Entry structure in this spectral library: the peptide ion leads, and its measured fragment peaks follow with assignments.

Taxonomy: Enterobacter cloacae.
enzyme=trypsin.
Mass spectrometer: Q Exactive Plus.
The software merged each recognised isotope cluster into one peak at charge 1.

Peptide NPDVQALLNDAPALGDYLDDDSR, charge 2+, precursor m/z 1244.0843
  175.120(5) (y1)
  195.077(5) (b2-NH3)
  212.103(18) (b2)
  213.087(4) (int. PD)
  228.135(4) (int. VQ)
  262.152(27) (y2)
  292.094(4)
  299.173(3) (int. VQA)
  309.120(6) (b3-H2O)
  310.103(4) (b3-NH3)
  312.156(5) (int. PDV)
  327.131(9) (b3)
  343.161(3) (int. DVQ)
  377.179(11) (y3)
  398.206(5) (a4)
  409.172(7) (b4-NH3)
  414.198(3) (int. DVQA)
  426.200(20) (b4)
  440.215(10) (int. PDVQ)
  492.207(13) (y4)
  511.253(10) (int. PDVQA)
  537.232(8) (b5-NH3)
  554.259(12) (b5)
  580.275(4)
  607.227(7) (y5)
  608.269(15) (b6-NH3)
  624.337(7) (int. PDVQAL)
  625.294(28) (b6)
  693.360(5)
  710.387(4) (a7)
  720.309(4)
  721.353(13) (b7-NH3)
  737.422(3)
  738.380(23) (b7)
  834.438(6) (b8-NH3)
  851.467(11) (b8)
  883.380(30) (y7)
  998.405(4) (y8)
  1055.430(34) (y9)
  1063.519(4)
  1080.539(5) (b10)
  1134.545(3) (b11-NH3)
  1151.564(3) (b11)
  1168.510(15) (y10)
  1239.550(7) (y11)
  1318.605(5) (y12-H2O)
  1336.604(100) (y12)
  1389.622(4) (y13-H2O)
  1407.641(61) (y13)
  1522.669(28) (y14)
  1619.693(8) (y15-NH3)
  1636.714(51) (y15)
  1638.707(10)
  1732.777(5) (y16-NH3)
  1749.797(58) (y16)
  1862.879(32) (y17)
  1933.917(23) (y18)
  1935.897(6)
  2044.960(11) (y19-NH3)
  2046.931(4)
  2061.982(10) (y19)
  2067.030(4)
  2161.054(4) (y20)
  2487.275(6)
Conf.: 0.99

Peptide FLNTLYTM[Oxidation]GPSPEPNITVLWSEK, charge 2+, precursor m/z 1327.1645
  198.088(4) (int. NT-H2O)
  216.099(8) (int. NT)
  233.165(6) (a2)
  258.146(4) (y2-H2O)
  261.161(9) (b2)
  276.156(6) (y2)
  311.172(9) (int. LNT-H2O)
  329.184(11) (int. LNT)
  363.189(38) (y3)
  375.204(8) (b3)
  458.240(20) (b4-H2O)
  476.253(17) (b4)
  544.320(7)
  549.270(50) (y4)
  561.343(9) (a5)
  571.324(17) (b5-H2O)
  589.339(10) (b5)
  622.291(5)
  662.354(58) (y5)
  734.394(5) (b6-H2O)
  735.378(16) (b6-NH3)
  752.402(8) (b6)
  761.424(17) (y6)
  792.396(5)
  818.411(9)
  836.427(12) (b7-NH3)
  853.444(4) (b7)
  862.473(36) (y7)
  875.423(5)
  893.446(4)
  939.438(4)
  965.454(6)
  975.543(9)
  983.465(10) (b8-NH3)
  992.505(9)
  1000.487(6) (b8)
  1023.496(5)
  1040.485(14) (b9-NH3)
  1048.561(7)
  1168.633(4) (y10-H2O)
  1176.585(4)
  1186.652(87) (y10)
  1223.587(8) (b11-H2O)
  1241.593(7) (b11)
  1291.670(5)
  1394.730(5) (y12-H2O)
  1412.747(62) (y12)
  1450.689(6)
  1467.686(7) (b13)
  1500.782(7)
  1596.832(61) (y14)
  1635.832(5) (y15-H2O)
  1653.853(100) (y15)
  1736.889(16) (y16-CH4SO)
  1800.889(34) (y16)
  1837.937(23) (y17-CH4SO)
  1901.939(41) (y17)
  1904.926(4)
  2001.024(5)
  2002.009(8)
  2046.986(4) (y18-H2O)
  2065.023(7) (y18)
  2066.002(22)
  2589.330(8)
Conf.: 0.99